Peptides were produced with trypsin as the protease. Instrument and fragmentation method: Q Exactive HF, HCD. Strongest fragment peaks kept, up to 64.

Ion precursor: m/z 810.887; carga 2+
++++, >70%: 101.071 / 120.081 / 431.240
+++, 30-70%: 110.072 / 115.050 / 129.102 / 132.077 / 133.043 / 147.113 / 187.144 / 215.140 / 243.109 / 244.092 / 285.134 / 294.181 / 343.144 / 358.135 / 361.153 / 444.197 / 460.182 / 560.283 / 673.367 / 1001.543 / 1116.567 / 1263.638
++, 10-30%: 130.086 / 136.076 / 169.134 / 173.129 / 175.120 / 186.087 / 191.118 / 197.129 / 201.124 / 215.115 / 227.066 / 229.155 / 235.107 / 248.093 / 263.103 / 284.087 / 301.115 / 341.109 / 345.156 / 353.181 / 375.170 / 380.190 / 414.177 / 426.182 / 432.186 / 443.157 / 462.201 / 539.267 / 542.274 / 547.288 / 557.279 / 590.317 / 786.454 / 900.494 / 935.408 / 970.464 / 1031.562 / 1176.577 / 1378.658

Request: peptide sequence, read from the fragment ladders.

The uncharged mass of the precursor at m/z 810.887 (2+) is 1619.759 Da.

y-ion ladder, read starting at the C-terminus, from H2O plus a proton (19.018):
y1 147.113: +128.095 = K
y2 294.181: +147.068 = F
y3 431.240: +137.059 = H
y4 560.283: +129.043 = E
y5 673.367: +113.084 = L/I
y6 786.454: +113.087 = L/I
y7 900.494: +114.040 = N
y8 1001.543: +101.049 = T
y9 1116.567: +115.024 = D
y10 1263.638: +147.071 = F
y11 1378.658: +115.020 = D
Between the last y ion and the whole peptide (MH+): 242.11 = possibly E + L/I, or N + Q

Starting from a proton (1.007), the b series reads from the N-terminus:
b? 115.050: +114.043 = a gap consistent with N, or G + G
b? 243.109: +128.059 = Q
b? 358.135: +115.026 = D

Reading, N- to C-terminus: (114.043 Da)QDFDTNLLEHFK (unresolved stretches are given as masses). Any L could be I.

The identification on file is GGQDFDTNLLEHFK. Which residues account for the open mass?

GG accounts for the 114.043 gap (calc. 114.043).
Whole peptide: calculated 1619.758 Da, measured 1619.759.

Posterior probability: 0.99
Fragment assignments:
101.071 immonium Q
110.072 immonium H
115.050 b2
120.081 immonium F
129.102 y1-H2O
130.086 y1-NH3
147.113 y1
186.087 internal GQ
215.115 a3
235.107 internal DF-CO
243.109 b3
244.092 internal QD
263.103 internal DF
285.134 internal HF
294.181 y2
301.115 internal GQD
341.109 b4-NH3
358.135 b4
380.190 internal LEH
414.177 internal EHF
431.240 y3
542.274 y4-H2O
560.283 y4
673.367 y5
786.454 y6
900.494 y7
1001.543 y8
1116.567 y9
1263.638 y10
1378.658 y11